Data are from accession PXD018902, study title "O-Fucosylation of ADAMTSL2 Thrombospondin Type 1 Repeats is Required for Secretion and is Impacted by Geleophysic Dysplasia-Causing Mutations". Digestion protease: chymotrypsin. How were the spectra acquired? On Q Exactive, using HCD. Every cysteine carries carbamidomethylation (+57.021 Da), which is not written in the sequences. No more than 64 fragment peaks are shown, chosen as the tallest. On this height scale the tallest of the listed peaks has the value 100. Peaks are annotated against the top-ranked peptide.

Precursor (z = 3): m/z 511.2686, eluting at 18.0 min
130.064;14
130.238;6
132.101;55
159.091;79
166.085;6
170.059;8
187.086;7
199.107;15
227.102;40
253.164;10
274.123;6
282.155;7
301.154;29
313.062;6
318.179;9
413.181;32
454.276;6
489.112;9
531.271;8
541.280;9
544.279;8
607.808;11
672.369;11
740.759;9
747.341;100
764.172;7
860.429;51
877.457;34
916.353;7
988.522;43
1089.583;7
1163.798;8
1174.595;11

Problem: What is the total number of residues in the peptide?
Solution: Peptide length = 12 residues.

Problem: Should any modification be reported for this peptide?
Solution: Negative.

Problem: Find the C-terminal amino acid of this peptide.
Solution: Leucine or isoleucine, i.e. L/I.

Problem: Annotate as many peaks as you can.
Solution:
132.101	y1 +L
318.179	y2 +W
544.279	y4 +PE
672.369	y5 +K
531.271	b4
747.341	b6 +TD
860.429	b7 +I
988.522	b8 +K
607.808	b10^2 +PE
253.164	b2-17
199.107	internal PE-28
227.102	internal PE
413.181	internal PEW
159.091	imm W

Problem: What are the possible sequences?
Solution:
- IRTCTDIKPEWL | secure

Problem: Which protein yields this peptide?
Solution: ATP-dependent RNA helicase DHX15 (Dhx15, O35286), residues 747 to 758.